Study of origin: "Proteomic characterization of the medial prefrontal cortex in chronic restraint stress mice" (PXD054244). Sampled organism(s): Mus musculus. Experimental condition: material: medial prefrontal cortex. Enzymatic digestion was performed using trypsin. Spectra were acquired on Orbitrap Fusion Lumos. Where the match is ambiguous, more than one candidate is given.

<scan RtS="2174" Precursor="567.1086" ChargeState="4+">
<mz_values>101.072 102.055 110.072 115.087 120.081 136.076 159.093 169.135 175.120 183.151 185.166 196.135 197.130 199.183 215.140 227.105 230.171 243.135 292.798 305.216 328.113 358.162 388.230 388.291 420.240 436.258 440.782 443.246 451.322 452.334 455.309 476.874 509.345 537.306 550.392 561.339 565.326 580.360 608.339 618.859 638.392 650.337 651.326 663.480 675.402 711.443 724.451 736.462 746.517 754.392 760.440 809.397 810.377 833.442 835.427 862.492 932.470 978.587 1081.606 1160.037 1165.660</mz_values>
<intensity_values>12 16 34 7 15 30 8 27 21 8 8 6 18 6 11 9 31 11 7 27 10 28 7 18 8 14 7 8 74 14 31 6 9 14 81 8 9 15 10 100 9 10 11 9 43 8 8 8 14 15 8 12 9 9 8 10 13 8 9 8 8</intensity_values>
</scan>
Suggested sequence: (+304.21)-TK(+304.21)APDDLVAPVVK(+304.21) (confidence 0.99)
Chemical formula: C85[13C]21H180N18[15N]6O28
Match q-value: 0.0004
Taxon: Mus musculus
Order not shown by the fragments: T1-A3, P4-D5, V8-A9, P10-V11
Assigned peaks: b(6)++ at 618.86, y(2) at 550.39, y(1) at 451.32, b(7)++ at 675.40, b(3)++ at 455.31, intact tag at 305.22, y(4) at 746.52, internal-PDD at 328.11, b(5)++ at 561.34, b(9)++ at 760.44